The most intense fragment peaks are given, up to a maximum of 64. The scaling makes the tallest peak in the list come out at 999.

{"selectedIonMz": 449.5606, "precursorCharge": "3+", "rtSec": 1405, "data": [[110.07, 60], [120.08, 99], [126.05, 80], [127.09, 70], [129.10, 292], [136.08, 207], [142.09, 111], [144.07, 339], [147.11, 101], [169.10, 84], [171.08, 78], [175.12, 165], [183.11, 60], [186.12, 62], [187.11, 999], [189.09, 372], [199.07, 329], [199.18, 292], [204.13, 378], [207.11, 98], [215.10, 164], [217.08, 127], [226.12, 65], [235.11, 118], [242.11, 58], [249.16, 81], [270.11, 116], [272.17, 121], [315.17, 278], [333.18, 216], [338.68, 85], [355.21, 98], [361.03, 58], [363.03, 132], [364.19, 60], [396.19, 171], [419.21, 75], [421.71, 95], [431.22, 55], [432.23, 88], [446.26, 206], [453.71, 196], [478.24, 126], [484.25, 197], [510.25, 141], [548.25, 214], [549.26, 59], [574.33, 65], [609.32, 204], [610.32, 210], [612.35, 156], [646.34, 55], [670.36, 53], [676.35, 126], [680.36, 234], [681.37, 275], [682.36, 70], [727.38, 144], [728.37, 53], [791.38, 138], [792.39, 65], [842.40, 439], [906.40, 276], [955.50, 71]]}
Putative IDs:
1) DVIIDDKEM[+15.9949]PR (prob. 0.99)
Calculated monoisotopic mass: 1345.6548 Da; Matched intensity: 38%; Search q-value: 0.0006
Ions assigned: y1 = 175.12; a2 = 187.11; b2 = 215.10; y2 = 272.17; y5^2 = 338.68; y3-CH4SO = 355.21; y6-CH4SO^2 = 364.19; y6^2 = 396.19; y3 = 419.21; y7^2 = 453.71; y8-CH4SO^2 = 478.24; y4-CH4SO = 484.25; y8^2 = 510.25; y4 = 548.25; y5-CH4SO = 612.35; y5 = 676.35; y6 = 791.38; y7-CH4SO = 842.40; y7 = 906.40

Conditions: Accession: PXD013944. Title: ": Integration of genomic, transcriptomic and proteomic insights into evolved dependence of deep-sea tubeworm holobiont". Conditions of this sample: organism: Paraescarpia echinospica with endosymbiont; material: trophosome; setting: deep-sea cold seep. The peptides come from proteins digested with trypsin. The measurements were made on LTQ Orbitrap.